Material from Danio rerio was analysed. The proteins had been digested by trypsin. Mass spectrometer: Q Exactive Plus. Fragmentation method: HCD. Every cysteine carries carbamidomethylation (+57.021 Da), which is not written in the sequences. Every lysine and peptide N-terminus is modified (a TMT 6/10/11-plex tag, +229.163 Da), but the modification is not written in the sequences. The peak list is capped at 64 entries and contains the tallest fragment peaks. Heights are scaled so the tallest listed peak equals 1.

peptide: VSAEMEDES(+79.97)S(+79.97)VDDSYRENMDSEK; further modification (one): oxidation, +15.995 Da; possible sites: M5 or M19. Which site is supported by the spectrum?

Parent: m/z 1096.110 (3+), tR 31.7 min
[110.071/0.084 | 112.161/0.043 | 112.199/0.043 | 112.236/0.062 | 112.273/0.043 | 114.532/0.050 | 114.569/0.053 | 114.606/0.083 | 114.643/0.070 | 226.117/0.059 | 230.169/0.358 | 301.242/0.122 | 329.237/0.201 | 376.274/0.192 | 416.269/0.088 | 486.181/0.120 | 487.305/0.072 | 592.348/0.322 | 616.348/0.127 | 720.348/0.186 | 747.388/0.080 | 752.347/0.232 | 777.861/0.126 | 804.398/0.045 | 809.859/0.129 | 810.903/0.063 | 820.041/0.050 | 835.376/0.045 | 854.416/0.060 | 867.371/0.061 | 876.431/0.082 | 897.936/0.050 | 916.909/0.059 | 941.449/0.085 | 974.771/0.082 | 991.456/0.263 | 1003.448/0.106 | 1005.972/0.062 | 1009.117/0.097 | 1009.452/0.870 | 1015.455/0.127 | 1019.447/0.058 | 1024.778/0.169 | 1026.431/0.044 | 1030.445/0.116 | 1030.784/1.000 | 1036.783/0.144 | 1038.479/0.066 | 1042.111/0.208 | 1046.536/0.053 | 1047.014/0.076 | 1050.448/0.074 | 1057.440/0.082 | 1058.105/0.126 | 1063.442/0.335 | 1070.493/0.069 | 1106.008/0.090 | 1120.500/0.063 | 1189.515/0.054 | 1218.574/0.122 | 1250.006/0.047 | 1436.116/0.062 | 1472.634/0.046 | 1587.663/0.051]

Supporting ion data: y10++ at 752.347, y11++ at 809.859 and b7 at 991.456. Fit: M19, not M5. M19 is the modified position, so the peptide reads VSAEMEDES(+79.97)S(+79.97)VDDSYRENM(+15.99)DSEK.

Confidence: 0.99
Peaks accounted for: {"intact tag": 230.169, "a1": 301.242, "b1": 329.237, "y1": 376.274, "b2": 416.269, "b3": 487.305, "y3": 592.348, "b4": 616.348, "y10-CH4SO++": 720.348, "b5": 747.388, "y10++": 752.347, "y11-CH4SO++": 777.861, "y11++": 809.859, "y12-CH4SO++": 835.376, "y5": 854.416, "y12++": 867.371, "b6": 876.431, "y13++": 916.909, "b7": 991.456, "prec-H3PO4+++": 1063.442, "b8": 1120.500, "b9-H3PO4": 1189.515}